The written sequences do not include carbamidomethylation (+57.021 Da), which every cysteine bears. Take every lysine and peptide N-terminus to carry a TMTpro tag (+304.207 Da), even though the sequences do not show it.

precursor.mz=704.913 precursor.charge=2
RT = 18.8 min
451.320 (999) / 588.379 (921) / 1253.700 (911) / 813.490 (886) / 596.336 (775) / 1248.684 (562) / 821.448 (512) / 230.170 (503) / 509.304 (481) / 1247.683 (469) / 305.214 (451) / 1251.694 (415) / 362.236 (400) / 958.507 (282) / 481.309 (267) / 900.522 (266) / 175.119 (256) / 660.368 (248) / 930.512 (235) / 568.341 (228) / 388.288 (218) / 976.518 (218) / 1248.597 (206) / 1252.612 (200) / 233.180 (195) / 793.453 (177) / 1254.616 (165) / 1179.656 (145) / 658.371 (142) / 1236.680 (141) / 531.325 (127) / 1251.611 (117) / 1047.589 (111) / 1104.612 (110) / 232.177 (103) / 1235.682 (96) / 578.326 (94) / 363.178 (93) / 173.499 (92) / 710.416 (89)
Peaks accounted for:
  451.32 y1
  588.38 y2
  813.49 y4
  900.52 y5
  1047.59 y6
  362.24 b1
  509.30 b2
  596.34 b3
  821.45 b5
  958.51 b6
  578.33 b3-H2O
  481.31 a2
  568.34 a3
  793.45 a5
  930.51 a6
  363.18 internal PQH
  305.21 intact tag
Candidate: GFSPQHK
How sure: very high, 99%
Modified residues: only the fixed ones
Elemental formula: C52[13C]14H103N13[15N]4O16
Calculated monoisotopic mass: 1407.8120 Da
Intensity explained: 56%
Backbone bonds with an ion: 5 of 6
Organism: Rattus norvegicus
Measured neutral mass: 1407.811 Da

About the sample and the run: The sample is from Rattus norvegicus. The digestion used trypsin. Instrument: Orbitrap Fusion; fragmentation: HCD.